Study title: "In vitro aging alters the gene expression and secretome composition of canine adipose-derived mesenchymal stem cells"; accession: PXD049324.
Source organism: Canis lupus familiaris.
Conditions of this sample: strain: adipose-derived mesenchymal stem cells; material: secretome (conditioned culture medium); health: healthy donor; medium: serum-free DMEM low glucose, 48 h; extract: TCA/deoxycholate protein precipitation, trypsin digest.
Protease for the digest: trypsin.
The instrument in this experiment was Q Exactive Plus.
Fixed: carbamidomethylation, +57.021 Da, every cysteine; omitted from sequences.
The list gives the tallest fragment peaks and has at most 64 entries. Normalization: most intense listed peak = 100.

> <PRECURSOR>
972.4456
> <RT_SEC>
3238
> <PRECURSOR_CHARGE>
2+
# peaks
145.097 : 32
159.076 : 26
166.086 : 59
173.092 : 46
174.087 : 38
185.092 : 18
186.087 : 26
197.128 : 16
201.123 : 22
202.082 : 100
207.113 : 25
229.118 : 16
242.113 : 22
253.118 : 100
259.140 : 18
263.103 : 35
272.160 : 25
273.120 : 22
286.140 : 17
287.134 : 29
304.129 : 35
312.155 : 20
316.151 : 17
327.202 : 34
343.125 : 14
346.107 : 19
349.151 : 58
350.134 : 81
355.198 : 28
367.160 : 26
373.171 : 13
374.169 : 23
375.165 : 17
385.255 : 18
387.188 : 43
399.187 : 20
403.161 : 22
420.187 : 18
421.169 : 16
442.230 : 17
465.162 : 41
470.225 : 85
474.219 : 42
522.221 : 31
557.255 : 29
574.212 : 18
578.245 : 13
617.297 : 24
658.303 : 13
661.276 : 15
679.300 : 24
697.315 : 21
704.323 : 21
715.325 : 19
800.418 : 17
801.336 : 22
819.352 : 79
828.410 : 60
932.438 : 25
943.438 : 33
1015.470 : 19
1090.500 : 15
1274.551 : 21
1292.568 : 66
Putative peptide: TGLDSPSGIDFSDITANSF
Confidence in the match: 99%
Also possible: none found
Modifications: none | Precursor error: -1.5 ppm | Explained intensity: 55% | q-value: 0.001 | Neutral mass: 1942.877 Da | Cleavage: one end was not made by the enzyme
Fragment annotation:
- b(2), 159.076
- y(1), 166.086
- internal PSG, 242.113
- y(2), 253.118
- b(3), 272.160
- internal ANS, 273.120
- internal GLD, 286.140
- internal TAN, 287.134
- internal LDS, 316.151
- y(3)-H2O, 349.151
- y(3)-NH3, 350.134
- internal PSGI, 355.198
- y(3), 367.160
- internal GLDS, 373.171
- internal TANS, 374.169
- b(4), 387.188
- y(4)-H2O, 420.187
- y(4)-NH3, 421.169
- internal DFSD, 465.162
- internal PSGID, 470.225
- b(5), 474.219
- y(5)-NH3, 522.221
- b(7), 658.303
- b(8)-H2O, 697.315
- b(8), 715.325
- a(9), 800.418
- b(9), 828.410
- b(10), 943.438
- b(11), 1090.500
- b(13)-H2O, 1274.551
- b(13), 1292.568